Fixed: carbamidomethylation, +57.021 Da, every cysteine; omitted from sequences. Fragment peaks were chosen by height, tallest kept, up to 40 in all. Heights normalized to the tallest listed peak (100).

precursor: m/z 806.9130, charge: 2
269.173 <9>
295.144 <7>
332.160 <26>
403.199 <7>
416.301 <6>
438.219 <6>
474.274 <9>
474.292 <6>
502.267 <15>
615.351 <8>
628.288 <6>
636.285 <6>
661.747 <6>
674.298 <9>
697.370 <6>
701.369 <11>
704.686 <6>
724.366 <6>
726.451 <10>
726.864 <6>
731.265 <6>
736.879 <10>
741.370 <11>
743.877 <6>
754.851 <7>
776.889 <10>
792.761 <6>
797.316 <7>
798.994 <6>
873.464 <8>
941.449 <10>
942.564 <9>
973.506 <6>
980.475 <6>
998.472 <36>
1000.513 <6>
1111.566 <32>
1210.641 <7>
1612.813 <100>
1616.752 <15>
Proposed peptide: APYAVIGEATEELHL - high
Calculated monoisotopic mass: 1611.8144 Da
Precursor error: -1.9 ppm
Intensity explained: 36%
Cleavages seen: 7 of 14
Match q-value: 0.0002
Observed mass: 1611.811 Da
Termini: one end was not made by the enzyme
Matched peaks:
332.160 → b3+
403.199 → b4+
474.274 → a5+
502.267 → b5+
615.351 → b6+
741.370 → y6+
941.449 → y8+
973.506 → b10+
980.475 → y9-H2O+
998.472 → y9+
1111.566 → y10+
1210.641 → y11+

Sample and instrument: Species listed for the study: Saccharomyces cerevisiae and Escherichia coli str. K-12 substr. W3110. Conditions of this sample: extract: newly synthesised protein eluate (amino acid-blocked streptavidin beads). Digestion of the proteins employed trypsin. Analysis was carried out on Bruker Daltonics timsTOF series.